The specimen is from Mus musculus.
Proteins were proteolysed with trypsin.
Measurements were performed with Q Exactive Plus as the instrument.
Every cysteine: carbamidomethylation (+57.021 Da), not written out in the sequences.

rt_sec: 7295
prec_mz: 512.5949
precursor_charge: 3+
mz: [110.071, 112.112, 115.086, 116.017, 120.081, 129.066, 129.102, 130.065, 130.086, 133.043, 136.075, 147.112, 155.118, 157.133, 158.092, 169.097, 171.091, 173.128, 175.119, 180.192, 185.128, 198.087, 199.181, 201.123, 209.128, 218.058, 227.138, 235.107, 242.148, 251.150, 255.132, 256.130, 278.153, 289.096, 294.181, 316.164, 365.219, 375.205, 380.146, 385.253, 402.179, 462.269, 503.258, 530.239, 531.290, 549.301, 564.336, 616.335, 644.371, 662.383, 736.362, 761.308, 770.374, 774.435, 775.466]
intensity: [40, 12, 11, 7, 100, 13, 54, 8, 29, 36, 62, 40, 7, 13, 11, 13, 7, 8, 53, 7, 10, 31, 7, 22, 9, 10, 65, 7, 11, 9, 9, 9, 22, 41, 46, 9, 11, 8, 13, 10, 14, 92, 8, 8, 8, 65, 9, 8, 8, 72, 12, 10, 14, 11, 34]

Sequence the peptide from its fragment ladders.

The precursor appears at m/z 512.5949 with charge 3+; its neutral mass is 1534.763 Da.

Series: y; read from: C-terminus; start: water plus a proton (19.018):
y1 147.112: +128.094 = K
y2 294.181: +147.069 = F
y3 365.219: +71.038 = A
y4 462.269: +97.050 = P
y5 549.301: +87.032 = S
y6 662.383: +113.082 = L/I
y7 775.466: +113.083 = L/I
Difference between MH+ and the last y ion: 760.30 = a gap (residues unknown)

b-ion series, N-terminus onward, starting at 1.007 (a proton):
b2 218.058: +217.051 = perhaps C(+57.02) + G (order unknown)
b3 289.096: +71.038 = A
b4 402.179: +113.083 = L/I
b5 530.239: +128.060 = Q
b7 761.308: +231.069 = perhaps A + C(+57.02) (order unknown)

Reading, N- to C-terminus: <217.051>ALQ<231.069>LLSPAFK (unresolved stretches are given as masses). I and L are not distinguished.

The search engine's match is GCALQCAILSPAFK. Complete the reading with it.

The gap of 217.051 is GC(+57.02), calculated 217.052.
The gap of 231.069 is C(+57.02)A, calculated 231.068.
Its calculated mass is 1534.764 Da, and the precursor gives 1534.763.

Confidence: confident
Ion assignments:
mz,ion
120.081,immonium F
462.269,y4
662.383,y6
549.301,y5
129.102,y1-H2O
294.181,y2
289.096,b3
147.112,y1
133.043,immonium C(cam)
775.466,y7
130.086,y1-NH3
201.123,internal-LS
402.179,b4
169.097,internal-PA
157.133,internal-AL-CO
365.219,y3
242.148,internal-LQ
185.128,internal-AL
761.308,b7
218.058,b2
256.130,internal-SPA
316.164,internal-PAF
531.290,y5-H2O
530.239,b5
644.371,y6-H2O
173.128,internal-LS-CO